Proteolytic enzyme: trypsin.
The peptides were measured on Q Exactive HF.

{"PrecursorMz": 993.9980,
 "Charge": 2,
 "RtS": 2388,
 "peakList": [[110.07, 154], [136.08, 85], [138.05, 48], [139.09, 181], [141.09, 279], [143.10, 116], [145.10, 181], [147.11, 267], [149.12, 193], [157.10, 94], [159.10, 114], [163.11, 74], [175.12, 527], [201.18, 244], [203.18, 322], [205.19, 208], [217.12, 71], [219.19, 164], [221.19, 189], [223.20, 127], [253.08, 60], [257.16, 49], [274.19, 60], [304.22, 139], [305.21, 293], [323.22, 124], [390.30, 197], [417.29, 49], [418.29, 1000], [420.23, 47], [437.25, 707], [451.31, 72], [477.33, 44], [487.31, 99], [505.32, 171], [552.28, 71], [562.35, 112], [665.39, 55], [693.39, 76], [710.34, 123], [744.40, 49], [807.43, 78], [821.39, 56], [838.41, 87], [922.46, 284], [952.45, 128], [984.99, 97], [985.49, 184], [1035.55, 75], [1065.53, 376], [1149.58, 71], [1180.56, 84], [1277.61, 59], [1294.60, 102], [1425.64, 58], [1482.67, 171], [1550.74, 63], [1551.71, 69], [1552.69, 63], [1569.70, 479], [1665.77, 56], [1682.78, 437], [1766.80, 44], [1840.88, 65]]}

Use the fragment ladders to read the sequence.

The precursor at m/z 993.9980, charge 2+, has a neutral mass of 1985.981 Da.

y series (read from the C-terminus; start 19.018, water plus a proton):
y1 175.12: +156.10 = R
y2 274.19: +99.07 = V
y3 437.25: +163.06 = Y
y4 552.28: +115.03 = D
y6 710.34: +158.06 = a gap that may be A + S, or G + T (this step gives no order)
y7 838.41: +128.07 = Q
y8 952.45: +114.04 = N
y9 1065.53: +113.08 = L/I
y10 1180.56: +115.03 = D
y11 1294.60: +114.04 = N
y12 1425.64: +131.04 = M
y13 1482.67: +57.03 = G
y14 1569.70: +87.03 = S
Gap from the last y ion to MH+: 417.29 = L/I with the terminal +304.21

Here is the b series, read from the N-terminus and starting from a proton (1.007):
b1 418.29: +417.28 = L/I with the terminal +304.21
b2 505.32: +87.03 = S
b3 562.35: +57.03 = G
b4 693.39: +131.04 = M
b5 807.43: +114.04 = N
b6 922.46: +115.03 = D
b7 1035.55: +113.09 = L/I
b8 1149.58: +114.03 = N
b(n) 1550.74: +401.16 = residues not identified by this step
What remains between the final b ion and the whole peptide (MH+, less water)? 418.24 = residues not identified by this step

Putting the steps together: (+304.21)-LSGMNDLNQ[158.06 Da]DYVR. This is not a full sequence. I and L are not distinguished.

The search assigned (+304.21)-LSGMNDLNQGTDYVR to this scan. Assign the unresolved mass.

GT accounts for the 158.06 gap (calc. 158.069).
The peptide's calculated mass is 1985.978 Da.

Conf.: 99%
Matched peaks: y1 175.12, y2 274.19, y3 437.25, y4 552.28, y6 710.34, y7 838.41, y8 952.45, y9 1065.53, y10 1180.56, y11 1294.60, y12 1425.64, y13 1482.67, y14 1569.70, b1 418.29, b2 505.32, b3 562.35, b4 693.39, b5 807.43, b6 922.46, b7 1035.55, b8 1149.58, b12 1550.74, y2-NH3 257.16, y7-NH3 821.39, b2-H2O 487.31, a1 390.30, a2 477.33, a4 665.39, parent-H2O^2 984.99, parent-NH3^2 985.49, immonium Y 136.08